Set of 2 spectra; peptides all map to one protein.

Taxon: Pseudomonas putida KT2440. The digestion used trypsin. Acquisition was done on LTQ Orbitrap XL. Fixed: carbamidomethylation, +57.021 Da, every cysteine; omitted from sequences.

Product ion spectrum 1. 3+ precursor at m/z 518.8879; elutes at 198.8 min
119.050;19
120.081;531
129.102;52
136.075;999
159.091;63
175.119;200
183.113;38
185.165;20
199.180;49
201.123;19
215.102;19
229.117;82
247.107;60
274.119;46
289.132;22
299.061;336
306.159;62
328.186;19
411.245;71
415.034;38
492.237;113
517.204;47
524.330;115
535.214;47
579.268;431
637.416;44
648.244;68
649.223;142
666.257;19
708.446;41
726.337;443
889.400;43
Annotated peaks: 175.119 y1, 306.159 y2, 492.237 y3, 579.268 y4, 726.337 y5, 889.400 y6, 535.214 b4, 666.257 b5, 289.132 y2-17, 274.119 b2-18, 517.204 b4-18, 648.244 b5-18, 649.223 b5-17, 120.081 immonium F, 136.075 immonium Y, 159.091 immonium W
Candidate: QYENMYFSWMR (99%)

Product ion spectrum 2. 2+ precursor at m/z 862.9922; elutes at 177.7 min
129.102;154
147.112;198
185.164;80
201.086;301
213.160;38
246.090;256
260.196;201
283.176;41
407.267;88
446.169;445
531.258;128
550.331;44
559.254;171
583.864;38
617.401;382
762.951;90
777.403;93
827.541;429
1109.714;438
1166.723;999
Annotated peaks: 147.112 y1, 260.196 y2, 407.267 y3, 617.401 y5, 827.541 y7, 1109.714 y10, 1166.723 y11, 583.864 y11^2, 762.951 y14^2, 201.086 b2, 446.169 b4, 559.254 b5, 129.102 y1-18, 531.258 a5, 246.090 internal-MN, 283.176 internal-PGK
Candidate: AEMNIGPGKPLPLFLK (99%)

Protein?
Valine--tRNA ligase (valS, Q88P76).

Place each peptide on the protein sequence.
QYENMYFSWMR (405-415), AEMNIGPGKPLPLFLK (809-824).

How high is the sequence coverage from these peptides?
The covered part amounts to 27 of 948 residues (3%).